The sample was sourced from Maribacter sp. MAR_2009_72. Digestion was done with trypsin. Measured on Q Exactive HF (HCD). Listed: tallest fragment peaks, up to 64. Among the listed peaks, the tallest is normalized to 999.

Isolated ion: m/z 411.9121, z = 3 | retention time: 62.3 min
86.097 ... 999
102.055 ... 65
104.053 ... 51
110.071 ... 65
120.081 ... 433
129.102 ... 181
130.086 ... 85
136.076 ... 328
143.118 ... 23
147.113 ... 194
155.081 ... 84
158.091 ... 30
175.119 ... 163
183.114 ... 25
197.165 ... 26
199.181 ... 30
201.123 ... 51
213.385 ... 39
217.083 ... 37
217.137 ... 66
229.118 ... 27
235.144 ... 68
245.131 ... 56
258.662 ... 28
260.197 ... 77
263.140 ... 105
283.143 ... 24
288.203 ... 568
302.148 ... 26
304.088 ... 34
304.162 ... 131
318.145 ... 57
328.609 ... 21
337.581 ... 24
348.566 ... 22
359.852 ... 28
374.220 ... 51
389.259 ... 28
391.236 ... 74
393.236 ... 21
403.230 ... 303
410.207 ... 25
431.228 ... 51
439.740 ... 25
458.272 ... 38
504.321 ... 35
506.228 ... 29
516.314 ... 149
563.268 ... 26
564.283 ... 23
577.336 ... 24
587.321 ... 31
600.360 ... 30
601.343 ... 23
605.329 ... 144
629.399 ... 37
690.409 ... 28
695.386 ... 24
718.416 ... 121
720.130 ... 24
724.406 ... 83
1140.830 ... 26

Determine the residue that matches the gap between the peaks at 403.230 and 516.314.
The gap comes to 113.084. The residue that fits is leucine or isoleucine (L/I), residue mass 113.084.

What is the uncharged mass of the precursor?
Computed: 1232.714 Da. Method: (m/z − 1.00728) × 3.

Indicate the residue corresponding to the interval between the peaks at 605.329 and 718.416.
Observed 113.087, residue mass 113.084, matched to leucine or isoleucine (L/I).

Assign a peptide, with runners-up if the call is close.
KFLSELLDIR (prob. 99%)

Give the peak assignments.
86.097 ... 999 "imm L/I"
102.055 ... 65 "imm E"
104.053 ... 51 "unknown"
110.071 ... 65 "unknown"
120.081 ... 433 "imm F"
129.102 ... 181 "unknown"
130.086 ... 85 "unknown"
136.076 ... 328 "unknown"
143.118 ... 23 "unknown"
147.113 ... 194 "unknown"
155.081 ... 84 "unknown"
158.091 ... 30 "y1-NH3"
175.119 ... 163 "y1"
183.114 ... 25 "int. LS-H2O"
197.165 ... 26 "unknown"
199.181 ... 30 "unknown"
201.123 ... 51 "int. LS"
213.385 ... 39 "unknown"
217.083 ... 37 "int. SE"
217.137 ... 66 "unknown"
229.118 ... 27 "int. LD"
235.144 ... 68 "unknown"
245.131 ... 56 "unknown"
258.662 ... 28 "y4 2+"
260.197 ... 77 "unknown"
263.140 ... 105 "unknown"
283.143 ... 24 "unknown"
288.203 ... 568 "y2"
302.148 ... 26 "unknown"
304.088 ... 34 "unknown"
304.162 ... 131 "unknown"
318.145 ... 57 "unknown"
328.609 ... 21 "unknown"
337.581 ... 24 "unknown"
348.566 ... 22 "unknown"
359.852 ... 28 "unknown"
374.220 ... 51 "unknown"
389.259 ... 28 "b3"
391.236 ... 74 "unknown"
393.236 ... 21 "unknown"
403.230 ... 303 "y3"
410.207 ... 25 "unknown"
431.228 ... 51 "unknown"
439.740 ... 25 "unknown"
458.272 ... 38 "b4-H2O"
504.321 ... 35 "unknown"
506.228 ... 29 "unknown"
516.314 ... 149 "y4"
563.268 ... 26 "unknown"
564.283 ... 23 "unknown"
577.336 ... 24 "a5"
587.321 ... 31 "b5-H2O"
600.360 ... 30 "unknown"
601.343 ... 23 "unknown"
605.329 ... 144 "b5"
629.399 ... 37 "y5"
690.409 ... 28 "unknown"
695.386 ... 24 "unknown"
718.416 ... 121 "b6"
720.130 ... 24 "unknown"
724.406 ... 83 "unknown"
1140.830 ... 26 "unknown"
Looks chimeric with: VYFPGYIMIK, charge 3, m/z 410.89; its peaks: y1 147.113, y2 260.197, b2 263.140, y3 391.236, b3 410.207, y4 504.321, b5 564.283, y6 724.406